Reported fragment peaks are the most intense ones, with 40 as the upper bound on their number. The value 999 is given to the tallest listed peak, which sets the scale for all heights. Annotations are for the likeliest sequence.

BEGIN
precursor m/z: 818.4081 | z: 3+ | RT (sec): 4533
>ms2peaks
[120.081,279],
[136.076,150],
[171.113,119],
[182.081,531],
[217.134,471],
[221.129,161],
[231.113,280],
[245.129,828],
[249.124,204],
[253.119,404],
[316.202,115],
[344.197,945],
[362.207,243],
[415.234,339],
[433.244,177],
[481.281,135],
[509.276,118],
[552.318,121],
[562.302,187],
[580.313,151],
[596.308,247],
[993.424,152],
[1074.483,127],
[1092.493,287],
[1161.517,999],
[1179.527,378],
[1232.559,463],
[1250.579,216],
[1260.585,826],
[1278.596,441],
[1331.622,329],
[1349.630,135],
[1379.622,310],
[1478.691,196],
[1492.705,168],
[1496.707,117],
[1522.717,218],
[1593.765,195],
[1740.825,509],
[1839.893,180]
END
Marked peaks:
m/z 120.081: imm(F)
m/z 136.076: imm(Y)
m/z 182.081: y1
m/z 221.129: a2
m/z 231.113: b2-H2O
m/z 249.124: b2
m/z 253.119: y2
m/z 344.197: b3-H2O
m/z 362.207: b3
m/z 415.234: internal-PFVA
m/z 433.244: internal-TLFA
m/z 481.281: a4
m/z 509.276: b4
m/z 552.318: a5
m/z 562.302: b5-H2O
m/z 580.313: b5
m/z 596.308: y5
m/z 1740.825: b17-H2O
m/z 1839.893: b18-H2O
Peptide call: FTLFAPDEAVAHGDTVSVPFVAY, probability 90%
Mods: none | Intensity explained: 43% | Bonds covered: 7 of 22 | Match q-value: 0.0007 | Precursor neutral mass: 2452.202 Da | Termini: one end was not made by the enzyme | Order taken from the database: F1-T2, P6-V18, P19-V21

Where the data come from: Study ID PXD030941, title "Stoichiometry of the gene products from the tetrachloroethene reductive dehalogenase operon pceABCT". Proteins were proteolysed with trypsin. Mass spectrometer: Orbitrap Exploris 480.